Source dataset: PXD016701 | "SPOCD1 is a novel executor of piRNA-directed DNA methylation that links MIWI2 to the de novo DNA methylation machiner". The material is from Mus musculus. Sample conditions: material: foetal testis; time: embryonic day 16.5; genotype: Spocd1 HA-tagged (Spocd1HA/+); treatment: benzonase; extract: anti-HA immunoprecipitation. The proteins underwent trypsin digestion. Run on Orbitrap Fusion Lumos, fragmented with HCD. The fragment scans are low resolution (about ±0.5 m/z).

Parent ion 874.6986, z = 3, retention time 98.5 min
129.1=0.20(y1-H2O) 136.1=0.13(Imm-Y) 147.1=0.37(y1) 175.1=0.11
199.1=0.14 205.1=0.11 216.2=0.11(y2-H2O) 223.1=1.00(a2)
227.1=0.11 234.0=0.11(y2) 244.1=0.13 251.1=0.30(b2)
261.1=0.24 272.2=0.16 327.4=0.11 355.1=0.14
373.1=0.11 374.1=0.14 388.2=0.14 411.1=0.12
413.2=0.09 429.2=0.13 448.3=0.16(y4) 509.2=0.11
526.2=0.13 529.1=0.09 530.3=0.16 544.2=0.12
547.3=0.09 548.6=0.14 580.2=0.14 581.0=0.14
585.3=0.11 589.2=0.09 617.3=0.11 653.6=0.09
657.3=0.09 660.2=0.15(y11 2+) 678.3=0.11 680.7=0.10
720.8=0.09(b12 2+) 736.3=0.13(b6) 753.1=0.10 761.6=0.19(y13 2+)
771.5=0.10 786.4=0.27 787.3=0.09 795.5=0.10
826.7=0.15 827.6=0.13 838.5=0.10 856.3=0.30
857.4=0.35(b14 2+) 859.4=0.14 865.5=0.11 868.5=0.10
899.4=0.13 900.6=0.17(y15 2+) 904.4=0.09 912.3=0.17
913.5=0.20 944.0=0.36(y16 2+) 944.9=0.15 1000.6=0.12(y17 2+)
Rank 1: SYEDQLSM(ox)MSDHLC(cam)SMNETLSK
Confidence: 0.70
Competing matches: SYEDQLSMM(ox)SDHLC(cam)SMNETLSK, probability 0.25
Localization is not certain.
Protein: Protein phosphatase 1 regulatory subunit 21 (Ppp1r21, Q3TDD9)
Residues: 737-758
Protein's organism: Mus musculus
Neutral mass: 2621.074 Da